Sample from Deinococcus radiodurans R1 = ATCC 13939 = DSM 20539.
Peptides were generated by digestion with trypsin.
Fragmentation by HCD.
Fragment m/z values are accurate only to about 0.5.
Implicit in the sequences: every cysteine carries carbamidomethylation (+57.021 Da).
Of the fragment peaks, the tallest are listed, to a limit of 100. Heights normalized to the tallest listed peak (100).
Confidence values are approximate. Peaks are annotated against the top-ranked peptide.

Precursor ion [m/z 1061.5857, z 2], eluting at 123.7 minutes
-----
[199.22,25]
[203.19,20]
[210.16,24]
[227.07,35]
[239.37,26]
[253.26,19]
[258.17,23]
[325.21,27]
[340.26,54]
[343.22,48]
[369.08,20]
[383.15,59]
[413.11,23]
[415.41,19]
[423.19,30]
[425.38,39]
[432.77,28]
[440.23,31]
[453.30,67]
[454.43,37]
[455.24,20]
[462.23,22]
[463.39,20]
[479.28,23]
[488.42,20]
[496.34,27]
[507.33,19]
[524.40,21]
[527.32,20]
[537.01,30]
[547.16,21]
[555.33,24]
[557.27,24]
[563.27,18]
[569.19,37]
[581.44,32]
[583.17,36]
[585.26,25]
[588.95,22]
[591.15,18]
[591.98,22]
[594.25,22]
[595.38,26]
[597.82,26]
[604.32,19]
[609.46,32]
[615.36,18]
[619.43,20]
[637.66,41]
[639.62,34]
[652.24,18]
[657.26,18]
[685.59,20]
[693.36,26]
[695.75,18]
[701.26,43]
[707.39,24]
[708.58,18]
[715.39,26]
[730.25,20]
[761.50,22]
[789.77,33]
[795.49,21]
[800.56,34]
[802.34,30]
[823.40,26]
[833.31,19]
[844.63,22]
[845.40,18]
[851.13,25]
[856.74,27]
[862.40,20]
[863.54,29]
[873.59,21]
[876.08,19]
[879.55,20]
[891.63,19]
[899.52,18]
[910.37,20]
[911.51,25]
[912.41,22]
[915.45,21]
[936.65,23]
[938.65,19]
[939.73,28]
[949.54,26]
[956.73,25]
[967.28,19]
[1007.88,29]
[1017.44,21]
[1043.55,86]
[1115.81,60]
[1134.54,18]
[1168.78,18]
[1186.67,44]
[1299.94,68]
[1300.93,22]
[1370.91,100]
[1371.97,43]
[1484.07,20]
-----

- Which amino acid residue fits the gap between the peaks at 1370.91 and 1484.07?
  Here the gap is 113.16, a match for leucine or isoleucine (L/I) with its residue mass of 113.08.

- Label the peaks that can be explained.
  343.22 y3
453.30 y4-H2O
639.62 b6
800.56 y7
823.40 b8
899.52 y8
936.65 b9
1007.88 b10
1115.81 y10
1168.78 y11-H2O
1186.67 y11
1299.94 y12
1300.93 y12 M+1
1370.91 y13
1371.97 y13 M+1
1484.07 y14

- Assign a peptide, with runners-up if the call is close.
  DAIPELIALADTVSEIQPVK
Conf.: 99%

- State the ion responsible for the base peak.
  The peak at m/z 1370.91 belongs to y13, i.e. the last 13 residues (ALADTVSEIQPVK), charge 1+.